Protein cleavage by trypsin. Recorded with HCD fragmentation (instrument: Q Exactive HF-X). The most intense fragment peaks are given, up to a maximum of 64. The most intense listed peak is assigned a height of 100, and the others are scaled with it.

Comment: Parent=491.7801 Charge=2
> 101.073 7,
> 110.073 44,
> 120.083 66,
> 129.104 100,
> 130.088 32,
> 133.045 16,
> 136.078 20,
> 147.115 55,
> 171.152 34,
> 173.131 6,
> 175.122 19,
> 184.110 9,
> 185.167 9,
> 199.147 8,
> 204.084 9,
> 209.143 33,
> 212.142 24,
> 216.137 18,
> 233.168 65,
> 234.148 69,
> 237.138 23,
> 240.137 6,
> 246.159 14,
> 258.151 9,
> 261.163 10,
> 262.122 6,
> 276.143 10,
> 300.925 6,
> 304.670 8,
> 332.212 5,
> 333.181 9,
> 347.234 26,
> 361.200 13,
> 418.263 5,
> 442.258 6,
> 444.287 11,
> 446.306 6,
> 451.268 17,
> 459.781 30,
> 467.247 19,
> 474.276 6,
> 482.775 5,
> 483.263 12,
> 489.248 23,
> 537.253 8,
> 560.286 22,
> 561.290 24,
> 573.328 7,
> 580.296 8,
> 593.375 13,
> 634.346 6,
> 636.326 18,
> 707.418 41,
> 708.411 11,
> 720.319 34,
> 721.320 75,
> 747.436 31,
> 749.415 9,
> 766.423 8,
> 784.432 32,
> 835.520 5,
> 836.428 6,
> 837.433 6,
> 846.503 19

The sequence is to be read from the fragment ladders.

Charge 2+ and m/z 491.7801 put the neutral mass of the precursor at 981.546 Da.

Take water plus a proton (19.018) as the start and read the y series from the C-terminus:
y1 147.115: +128.097 = K
y2 234.148: +87.033 = S
y3 347.234: +113.086 = L/I
y4 446.306: +99.072 = V
y5 593.375: +147.069 = F
y6 707.418: +114.043 = N
y7 835.520: +128.102 = K
Subtract the last y ion from the whole peptide (MH+): 147.03 = M(+15.99)

Stepping through the b ions from the N-terminus, beginning from a proton (1.007):
b2 276.143: +275.136 = a gap, perhaps F + Q, or K + M(+15.99)
b4 537.253: +261.110 = a gap, perhaps F + N
b5 636.326: +99.073 = V
b6 749.415: +113.089 = L/I
End of the b ladder to MH+ - H2O: 215.13 = a gap, perhaps K + S

The matching peptide is M[+15.9949]KNFVISK; 981.532 Da is its calculated mass. The ladders do not distinguish L from I.

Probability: 0.99
Peak assignments:
m/z 120.08: imm. F
m/z 129.10: y1-H2O
m/z 130.09: y1-NH3
m/z 147.12: y1
m/z 212.14: b2-CH4SO
m/z 216.14: y2-H2O
m/z 234.15: y2
m/z 276.14: b2
m/z 347.23: y3
m/z 418.26: y7^2
m/z 446.31: y4
m/z 459.78: p-CH4SO^2
m/z 474.28: internal NFVI
m/z 482.78: p-H2O^2
m/z 483.26: p-NH3^2
m/z 537.25: b4
m/z 593.38: y5
m/z 636.33: b5
m/z 707.42: y6
m/z 749.42: b6
m/z 835.52: y7